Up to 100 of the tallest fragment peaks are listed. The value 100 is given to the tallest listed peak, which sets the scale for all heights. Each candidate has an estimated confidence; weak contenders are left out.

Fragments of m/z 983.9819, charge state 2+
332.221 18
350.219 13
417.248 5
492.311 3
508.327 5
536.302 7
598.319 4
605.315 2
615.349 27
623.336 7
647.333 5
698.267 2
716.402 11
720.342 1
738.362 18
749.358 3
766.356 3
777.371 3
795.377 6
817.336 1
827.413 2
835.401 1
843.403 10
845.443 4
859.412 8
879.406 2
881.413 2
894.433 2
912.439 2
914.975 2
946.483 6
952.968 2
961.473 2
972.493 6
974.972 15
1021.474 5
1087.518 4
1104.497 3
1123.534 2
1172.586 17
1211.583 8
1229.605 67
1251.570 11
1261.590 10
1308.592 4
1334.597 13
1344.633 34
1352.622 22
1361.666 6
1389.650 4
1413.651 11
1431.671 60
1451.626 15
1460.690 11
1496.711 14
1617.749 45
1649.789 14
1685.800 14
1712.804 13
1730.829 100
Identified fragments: 417.248 (y4+), 615.349 (y6+ +PT), 716.402 (y7+ +T), 845.443 (y8+ +E), 946.483 (y9+ +T), 1172.586 (y11+ +PE), 1229.605 (y12+ +G), 1344.633 (y13+ +N[Deamidated]), 1431.671 (y14+ +S), 1617.749 (y15+ +W), 1730.829 (y16+ +L), 350.219 (b3+ +HVL), 536.302 (b4+ +W), 623.336 (b5+ +S), 738.362 (b6+ +N[Deamidated]), 795.377 (b7+ +G), 1021.474 (b9+ +PE), 1251.570 (b11+ +TE), 1352.622 (b12+ +T), 1649.789 (b15+ +PTV), 598.319 (y6-NH3+), 1211.583 (y12-H2O+), 1413.651 (y14-H2O+), 1712.804 (y16-H2O+), 605.315 (b5-H2O+), 720.342 (b6-H2O+), 777.371 (b7-H2O+), 1334.597 (b12-H2O+), 974.972 (precursor-H2O++)
Assignment: HVLWSN[Deamidated]GPETETPTVGNK
Probability correct: 0.99
Error: +3.1 ppm
Share of listed intensity explained: 77%
Bonds covered: 12 of 17
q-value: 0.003

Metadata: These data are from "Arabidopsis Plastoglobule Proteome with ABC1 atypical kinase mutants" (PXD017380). The sample was taken from Arabidopsis thaliana. The proteins underwent trypsin digestion. These spectra were measured on Q Exactive.